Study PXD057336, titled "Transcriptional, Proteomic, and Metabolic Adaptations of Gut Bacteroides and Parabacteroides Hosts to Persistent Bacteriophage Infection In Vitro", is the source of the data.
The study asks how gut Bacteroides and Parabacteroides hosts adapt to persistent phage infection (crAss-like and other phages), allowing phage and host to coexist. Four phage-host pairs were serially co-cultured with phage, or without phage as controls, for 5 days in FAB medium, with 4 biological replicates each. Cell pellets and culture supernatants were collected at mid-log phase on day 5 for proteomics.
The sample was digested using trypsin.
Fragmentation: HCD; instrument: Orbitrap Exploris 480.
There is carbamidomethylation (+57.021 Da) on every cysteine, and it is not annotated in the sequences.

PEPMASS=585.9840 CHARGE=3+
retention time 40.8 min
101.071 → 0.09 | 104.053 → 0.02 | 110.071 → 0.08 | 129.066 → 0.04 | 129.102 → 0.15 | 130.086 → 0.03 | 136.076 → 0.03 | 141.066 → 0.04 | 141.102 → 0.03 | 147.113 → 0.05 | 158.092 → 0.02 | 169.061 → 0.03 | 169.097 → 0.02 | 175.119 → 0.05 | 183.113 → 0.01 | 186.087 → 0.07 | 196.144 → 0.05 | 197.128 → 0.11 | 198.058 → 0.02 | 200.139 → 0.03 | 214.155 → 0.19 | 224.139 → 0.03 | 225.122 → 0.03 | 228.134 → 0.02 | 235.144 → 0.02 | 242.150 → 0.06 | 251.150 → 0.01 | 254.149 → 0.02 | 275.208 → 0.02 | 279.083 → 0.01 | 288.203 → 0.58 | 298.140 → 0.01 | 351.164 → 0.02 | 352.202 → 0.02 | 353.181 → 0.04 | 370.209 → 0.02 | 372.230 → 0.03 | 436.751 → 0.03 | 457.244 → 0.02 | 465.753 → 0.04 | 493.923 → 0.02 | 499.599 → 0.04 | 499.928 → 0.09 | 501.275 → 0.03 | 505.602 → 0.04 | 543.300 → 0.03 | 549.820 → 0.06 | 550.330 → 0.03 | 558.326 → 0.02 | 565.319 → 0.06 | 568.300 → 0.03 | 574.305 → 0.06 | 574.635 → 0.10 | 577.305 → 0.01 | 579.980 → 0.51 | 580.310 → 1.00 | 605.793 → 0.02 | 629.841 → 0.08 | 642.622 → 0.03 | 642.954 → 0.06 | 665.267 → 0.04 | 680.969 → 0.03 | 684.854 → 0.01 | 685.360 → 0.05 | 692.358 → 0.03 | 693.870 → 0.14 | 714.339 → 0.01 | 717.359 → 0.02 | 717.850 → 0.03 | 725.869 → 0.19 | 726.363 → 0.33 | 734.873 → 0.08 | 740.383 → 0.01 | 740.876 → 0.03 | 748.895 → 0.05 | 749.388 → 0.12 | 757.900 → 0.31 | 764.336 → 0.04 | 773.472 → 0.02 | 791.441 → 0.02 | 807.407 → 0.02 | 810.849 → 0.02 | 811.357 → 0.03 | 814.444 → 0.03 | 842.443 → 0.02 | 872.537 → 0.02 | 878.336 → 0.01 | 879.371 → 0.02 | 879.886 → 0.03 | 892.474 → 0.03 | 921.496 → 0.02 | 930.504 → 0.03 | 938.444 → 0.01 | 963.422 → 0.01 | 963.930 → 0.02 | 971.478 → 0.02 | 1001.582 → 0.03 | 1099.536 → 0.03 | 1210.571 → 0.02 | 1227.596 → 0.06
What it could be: {"QIQQEKEEAIRDIR": 0.99}
Modified residues: none | Chemical formula: C73H126N24O26 | Calculated mass: 1754.9275 Da | Precursor error: +1.5 ppm | Explained intensity: 65% | From protein: ATP synthase subunit b (atpF, A0A139LI99) | Neutral mass: 1754.930 Da
Peak annotations: a1 101.071, y1-NH3 158.092, y1 175.119, a2 214.155, b2-H2O 224.139, b2-NH3 225.122, b2 242.150, y2 288.203, b3-NH3 353.181, b3 370.209, y6++ 372.230, y7++ 436.751, y8++ 501.275, y12+++ 505.602, y13+++ 543.300, y9++ 565.319, parent-H2O+++ 579.980, parent-NH3+++ 580.310, y10++ 629.841, y11-NH3++ 685.360, y11++ 693.870, b12-H2O++ 725.869, b12-NH3++ 726.363, b12++ 734.873, y12-H2O++ 748.895, y12-NH3++ 749.388, y12++ 757.900, y13++ 814.444